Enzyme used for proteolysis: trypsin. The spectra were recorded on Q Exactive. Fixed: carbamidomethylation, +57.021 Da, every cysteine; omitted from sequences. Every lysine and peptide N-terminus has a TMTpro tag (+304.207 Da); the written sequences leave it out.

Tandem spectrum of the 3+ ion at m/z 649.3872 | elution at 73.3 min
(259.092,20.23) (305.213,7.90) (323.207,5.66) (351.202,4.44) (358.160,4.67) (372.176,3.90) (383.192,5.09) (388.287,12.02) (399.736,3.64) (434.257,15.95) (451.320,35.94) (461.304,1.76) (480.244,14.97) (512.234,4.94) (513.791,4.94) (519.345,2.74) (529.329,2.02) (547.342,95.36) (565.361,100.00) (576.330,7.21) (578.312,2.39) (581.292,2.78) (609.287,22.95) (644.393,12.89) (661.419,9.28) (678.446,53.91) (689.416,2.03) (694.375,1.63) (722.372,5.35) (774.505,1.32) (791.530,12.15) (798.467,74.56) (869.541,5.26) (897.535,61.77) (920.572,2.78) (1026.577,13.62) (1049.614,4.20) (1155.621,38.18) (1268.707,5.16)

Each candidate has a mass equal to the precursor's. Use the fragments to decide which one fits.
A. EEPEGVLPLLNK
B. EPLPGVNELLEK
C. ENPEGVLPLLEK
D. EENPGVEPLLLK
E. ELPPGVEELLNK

Choose E, ELPPGVEELLNK. Match counts for b and y ions: 7 for A, 6 for B, 2 for C, 2 for D and 14 for E.

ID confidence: confident, 99%
What each peak is:
EE internal 259.09
whole tag 305.21
PPGV internal 351.20
VEE internal 358.16
EEL internal 372.18
PGVE internal 383.19
b1 434.26
y1 451.32
PPGVE internal 480.24
PGVEE internal 512.23
a2 519.35
b2-18 529.33
b2 547.34
y2 565.36
PPGVEE internal 609.29
b3 644.39
y3-17 661.42
y3 678.45
y4-17 774.51
y4 791.53
b5 798.47
a6 869.54
b6 897.54
y5 920.57
b7 1026.58
y6 1049.61
b8 1155.62
b9 1268.71